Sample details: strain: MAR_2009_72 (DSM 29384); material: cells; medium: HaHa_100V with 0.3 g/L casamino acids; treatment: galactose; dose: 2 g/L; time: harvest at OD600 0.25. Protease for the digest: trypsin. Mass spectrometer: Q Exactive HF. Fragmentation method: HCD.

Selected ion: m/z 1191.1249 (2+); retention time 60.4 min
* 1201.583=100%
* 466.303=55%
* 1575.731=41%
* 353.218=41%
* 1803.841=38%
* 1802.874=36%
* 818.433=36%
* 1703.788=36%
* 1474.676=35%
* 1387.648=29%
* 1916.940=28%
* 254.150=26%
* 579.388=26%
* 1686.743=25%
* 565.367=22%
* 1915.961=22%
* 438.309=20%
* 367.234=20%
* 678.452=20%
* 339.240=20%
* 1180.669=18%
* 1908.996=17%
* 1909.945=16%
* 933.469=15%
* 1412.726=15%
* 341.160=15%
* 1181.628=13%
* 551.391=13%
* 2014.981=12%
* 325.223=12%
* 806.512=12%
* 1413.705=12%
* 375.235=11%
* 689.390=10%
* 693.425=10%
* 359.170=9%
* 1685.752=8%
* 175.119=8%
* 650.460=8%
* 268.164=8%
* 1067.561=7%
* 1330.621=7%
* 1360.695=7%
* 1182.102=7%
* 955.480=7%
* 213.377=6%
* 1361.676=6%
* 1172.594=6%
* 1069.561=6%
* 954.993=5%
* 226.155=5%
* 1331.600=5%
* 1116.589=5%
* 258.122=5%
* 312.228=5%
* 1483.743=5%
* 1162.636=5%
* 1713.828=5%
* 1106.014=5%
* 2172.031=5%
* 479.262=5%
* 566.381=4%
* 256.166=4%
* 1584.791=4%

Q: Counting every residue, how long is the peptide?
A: It contains 23 residues.

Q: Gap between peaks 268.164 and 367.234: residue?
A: The gap equals 99.070 and corresponds to valine (V), which has a residue mass of 99.068.

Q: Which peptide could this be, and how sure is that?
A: LPGVVIVQTSGEPGNDESNISIR [0.99]

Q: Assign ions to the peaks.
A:
175.119 y(1)
254.150 int(PGV)
256.166 int(GVV)
268.164 b(3)
312.228 int(VVI)
339.240 a(4)
353.218 int(PGVV)
367.234 b(4)
375.235 y(3)
438.309 a(5)
466.303 b(5)
551.391 a(6)
565.367 int(PGVVIV)
579.388 b(6)
650.460 a(7)
678.452 b(7)
689.390 y(6)
806.512 b(8)
818.433 y(7)
933.469 y(8)
1162.636 b(12)-H2O
1180.669 b(12)
1182.102 precursor-H2O 2+
1201.583 y(11)
1330.621 y(12)
1387.648 y(13)
1474.676 y(14)
1575.731 y(15)
1685.752 y(16)-H2O
1686.743 y(16)-NH3
1703.788 y(16)
1802.874 y(17)
1915.961 y(18)
2014.981 y(19)

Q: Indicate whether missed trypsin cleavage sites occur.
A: No, none.

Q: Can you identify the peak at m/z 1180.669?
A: m/z 1180.669 corresponds to b(12), i.e. the first 12 residues (LPGVVIVQTSGE), charge 1+.

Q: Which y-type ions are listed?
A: y1, y3, y6, y7, y8, y11, y12, y13, y14, y15, y16, y17, y18 and y19.

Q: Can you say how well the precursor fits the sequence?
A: A theoretical m/z of 1191.1190 puts the error at +5.0 ppm.